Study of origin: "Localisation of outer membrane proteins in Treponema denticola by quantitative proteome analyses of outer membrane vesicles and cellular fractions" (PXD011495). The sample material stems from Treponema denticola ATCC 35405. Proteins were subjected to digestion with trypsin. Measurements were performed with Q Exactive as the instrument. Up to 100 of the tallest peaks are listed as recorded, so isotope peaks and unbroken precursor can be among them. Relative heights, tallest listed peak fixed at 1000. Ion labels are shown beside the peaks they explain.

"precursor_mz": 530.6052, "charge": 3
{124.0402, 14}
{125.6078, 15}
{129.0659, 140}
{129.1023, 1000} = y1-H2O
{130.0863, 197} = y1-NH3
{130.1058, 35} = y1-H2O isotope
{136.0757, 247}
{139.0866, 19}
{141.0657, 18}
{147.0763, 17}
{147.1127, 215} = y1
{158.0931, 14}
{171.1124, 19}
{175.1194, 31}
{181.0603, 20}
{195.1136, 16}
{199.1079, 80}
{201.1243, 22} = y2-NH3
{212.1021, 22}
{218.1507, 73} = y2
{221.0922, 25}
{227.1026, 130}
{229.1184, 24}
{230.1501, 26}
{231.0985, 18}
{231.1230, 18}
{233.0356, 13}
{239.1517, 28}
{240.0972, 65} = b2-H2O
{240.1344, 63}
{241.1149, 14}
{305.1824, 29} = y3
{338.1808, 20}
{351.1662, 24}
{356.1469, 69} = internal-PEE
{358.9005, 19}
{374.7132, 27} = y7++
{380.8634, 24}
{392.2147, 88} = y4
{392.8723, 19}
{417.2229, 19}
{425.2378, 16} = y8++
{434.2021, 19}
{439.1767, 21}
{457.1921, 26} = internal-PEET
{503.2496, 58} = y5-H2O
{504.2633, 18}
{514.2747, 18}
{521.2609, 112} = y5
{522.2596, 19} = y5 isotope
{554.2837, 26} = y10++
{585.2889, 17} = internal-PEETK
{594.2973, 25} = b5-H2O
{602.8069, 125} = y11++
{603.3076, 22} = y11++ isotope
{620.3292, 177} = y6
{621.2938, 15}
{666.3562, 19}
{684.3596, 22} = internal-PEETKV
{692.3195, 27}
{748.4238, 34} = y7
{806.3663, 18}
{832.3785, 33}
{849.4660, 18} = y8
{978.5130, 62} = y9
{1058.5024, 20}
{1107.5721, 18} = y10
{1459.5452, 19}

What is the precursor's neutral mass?
A neutral mass of 1588.794 Da follows from (m/z − 1.00728) × 3.

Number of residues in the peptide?
14 residues in total.

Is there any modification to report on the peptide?
The answer is no.

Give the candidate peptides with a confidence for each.
1. EQKPEETKVESSAK | 99%

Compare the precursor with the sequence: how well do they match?
We calculate m/z 530.6054, so the error is -0.4 ppm.

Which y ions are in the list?
y1, y2, y3, y4, y5, y6, y7, y8, y9, y10 and y11.

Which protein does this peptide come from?
Lipoprotein (TDE_0423, Q73QM0), residues 27 to 40; it is shared, with other genes numbering 1.